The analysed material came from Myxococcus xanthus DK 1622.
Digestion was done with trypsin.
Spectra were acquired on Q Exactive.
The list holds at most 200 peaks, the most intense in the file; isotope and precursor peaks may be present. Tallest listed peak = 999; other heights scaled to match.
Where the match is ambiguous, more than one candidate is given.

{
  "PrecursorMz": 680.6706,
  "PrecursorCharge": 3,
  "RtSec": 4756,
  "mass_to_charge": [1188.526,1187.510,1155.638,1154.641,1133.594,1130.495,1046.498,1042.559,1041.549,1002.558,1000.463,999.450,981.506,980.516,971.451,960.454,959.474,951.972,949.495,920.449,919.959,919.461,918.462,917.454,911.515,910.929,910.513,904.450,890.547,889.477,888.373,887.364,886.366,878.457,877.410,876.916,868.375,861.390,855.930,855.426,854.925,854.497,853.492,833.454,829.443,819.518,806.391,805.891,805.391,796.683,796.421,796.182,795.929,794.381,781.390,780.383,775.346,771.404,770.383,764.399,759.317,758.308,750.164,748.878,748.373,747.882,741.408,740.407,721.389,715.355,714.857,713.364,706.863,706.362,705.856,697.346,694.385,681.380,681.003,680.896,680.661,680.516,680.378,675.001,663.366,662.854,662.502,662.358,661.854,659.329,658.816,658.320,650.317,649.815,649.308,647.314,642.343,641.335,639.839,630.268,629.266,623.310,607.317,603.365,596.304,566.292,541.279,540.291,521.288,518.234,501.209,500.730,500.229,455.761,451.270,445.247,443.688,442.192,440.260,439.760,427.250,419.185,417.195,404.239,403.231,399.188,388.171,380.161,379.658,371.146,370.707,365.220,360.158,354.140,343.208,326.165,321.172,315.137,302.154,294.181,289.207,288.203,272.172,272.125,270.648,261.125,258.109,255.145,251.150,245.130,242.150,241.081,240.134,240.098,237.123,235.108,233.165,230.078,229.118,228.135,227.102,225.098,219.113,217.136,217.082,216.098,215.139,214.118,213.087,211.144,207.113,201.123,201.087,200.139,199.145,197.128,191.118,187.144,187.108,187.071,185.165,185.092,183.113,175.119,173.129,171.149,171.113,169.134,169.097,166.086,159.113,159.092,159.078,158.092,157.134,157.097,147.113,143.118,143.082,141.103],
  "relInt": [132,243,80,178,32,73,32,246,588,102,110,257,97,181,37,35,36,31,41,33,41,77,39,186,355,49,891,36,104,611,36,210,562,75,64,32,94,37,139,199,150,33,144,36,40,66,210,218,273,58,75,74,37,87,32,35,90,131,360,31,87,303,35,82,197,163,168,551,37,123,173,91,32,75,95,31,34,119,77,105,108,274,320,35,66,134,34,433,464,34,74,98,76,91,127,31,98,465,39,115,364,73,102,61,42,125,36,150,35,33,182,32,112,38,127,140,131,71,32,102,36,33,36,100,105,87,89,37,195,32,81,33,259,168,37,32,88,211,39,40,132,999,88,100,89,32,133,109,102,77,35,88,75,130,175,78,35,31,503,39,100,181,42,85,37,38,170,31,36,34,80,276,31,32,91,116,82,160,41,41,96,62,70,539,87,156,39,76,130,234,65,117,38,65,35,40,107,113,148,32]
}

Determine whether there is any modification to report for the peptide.
No, nothing to report.

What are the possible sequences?
HSEFQEQLMGIVTHDIR, 99%

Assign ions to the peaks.
143.118 -> internal-GI-CO, 158.092 -> y1-NH3, 171.113 -> internal-GI, 173.129 -> internal-VT-CO, 175.119 -> y1, 183.113 -> internal-VT-H2O, 201.123 -> internal-VT, 217.082 -> internal-SE, 217.136 -> internal-LM-CO, 225.098 -> b2, 229.118 -> internal-DI, 240.098 -> internal-QE-H2O, 242.150 -> internal-QL, 245.130 -> internal-LM, 258.109 -> internal-QE, 270.648 -> y4²⁺, 288.203 -> y2, 289.207 -> y2 M+1, 302.154 -> internal-LMG, 315.137 -> b5²⁺, 321.172 -> y5²⁺, 354.140 -> b3, 370.707 -> y6²⁺, 371.146 -> b6-NH3²⁺, 379.658 -> b6²⁺, 380.161 -> b6²⁺ M+1, 403.231 -> y3, 427.250 -> y7²⁺, 443.688 -> b7²⁺, 455.761 -> y8²⁺, 500.229 -> b8²⁺, 500.730 -> b8²⁺ M+1, 501.209 -> b4, 540.291 -> y4, 629.266 -> b5, 630.268 -> b5 M+1, 641.335 -> y5, 642.343 -> y5 M+1, 675.001 -> parent-NH3³⁺, 740.407 -> y6, 741.408 -> y6 M+1, 758.308 -> b6, 759.317 -> b6 M+1, 853.492 -> y7, 854.497 -> y7 M+1, 886.366 -> b7, 887.364 -> b7 M+1, 888.373 -> b7 M+2, 910.513 -> y8, 911.515 -> y8 M+1, 951.972 -> y16²⁺, 971.451 -> a8, 999.450 -> b8, 1041.549 -> y9, 1042.559 -> y9 M+1, 1130.495 -> b9, 1154.641 -> y10, 1155.638 -> y10 M+1, 1187.510 -> b10